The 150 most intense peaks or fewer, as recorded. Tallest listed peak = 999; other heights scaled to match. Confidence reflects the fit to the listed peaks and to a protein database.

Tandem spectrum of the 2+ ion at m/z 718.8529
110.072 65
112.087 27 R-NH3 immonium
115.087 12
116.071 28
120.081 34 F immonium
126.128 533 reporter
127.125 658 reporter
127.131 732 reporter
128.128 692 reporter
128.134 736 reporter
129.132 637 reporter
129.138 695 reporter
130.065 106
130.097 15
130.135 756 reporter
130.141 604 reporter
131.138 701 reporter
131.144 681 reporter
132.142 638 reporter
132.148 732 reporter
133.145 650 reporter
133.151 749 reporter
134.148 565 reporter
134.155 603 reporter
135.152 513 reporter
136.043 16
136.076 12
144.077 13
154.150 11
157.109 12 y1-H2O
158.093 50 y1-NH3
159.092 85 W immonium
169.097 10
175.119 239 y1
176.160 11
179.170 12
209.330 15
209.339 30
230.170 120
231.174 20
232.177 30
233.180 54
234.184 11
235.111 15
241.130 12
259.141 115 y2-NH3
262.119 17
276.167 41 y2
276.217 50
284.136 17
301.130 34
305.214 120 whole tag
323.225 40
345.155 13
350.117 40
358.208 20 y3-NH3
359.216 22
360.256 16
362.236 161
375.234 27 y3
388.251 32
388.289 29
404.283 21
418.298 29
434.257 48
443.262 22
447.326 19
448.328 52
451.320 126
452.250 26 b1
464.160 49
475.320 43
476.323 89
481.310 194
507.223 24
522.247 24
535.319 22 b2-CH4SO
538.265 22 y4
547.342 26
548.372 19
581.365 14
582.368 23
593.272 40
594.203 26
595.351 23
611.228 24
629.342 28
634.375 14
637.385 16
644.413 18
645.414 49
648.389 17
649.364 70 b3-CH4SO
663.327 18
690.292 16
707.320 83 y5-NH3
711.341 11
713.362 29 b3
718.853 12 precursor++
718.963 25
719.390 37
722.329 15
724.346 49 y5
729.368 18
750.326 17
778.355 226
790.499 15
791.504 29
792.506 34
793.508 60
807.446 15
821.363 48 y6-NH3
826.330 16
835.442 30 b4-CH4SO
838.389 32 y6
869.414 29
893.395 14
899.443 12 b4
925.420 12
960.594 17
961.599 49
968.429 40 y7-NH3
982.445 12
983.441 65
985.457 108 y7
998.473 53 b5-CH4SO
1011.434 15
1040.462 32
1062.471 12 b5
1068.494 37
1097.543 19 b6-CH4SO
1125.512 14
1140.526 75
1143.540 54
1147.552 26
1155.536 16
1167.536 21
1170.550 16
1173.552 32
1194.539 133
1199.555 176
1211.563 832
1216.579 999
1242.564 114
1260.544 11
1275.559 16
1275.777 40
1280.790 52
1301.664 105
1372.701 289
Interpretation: (tmtpro)-M(ox)FNWM(diox)VTR
Confidence in the match: 80%
Other possibilities: (tmtpro)-M(ox)FNW(diox)MVTR (5%)

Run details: The sample comes from Homo sapiens. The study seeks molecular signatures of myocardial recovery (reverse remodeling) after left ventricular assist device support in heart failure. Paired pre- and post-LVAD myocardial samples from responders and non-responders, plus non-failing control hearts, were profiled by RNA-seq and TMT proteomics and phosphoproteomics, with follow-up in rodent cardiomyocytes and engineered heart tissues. Protease for the digest: trypsin. Measurements were performed with Q Exactive HF-X as the instrument. Processing: isotope clusters collapsed and converted to charge 1; other peaks left as measured.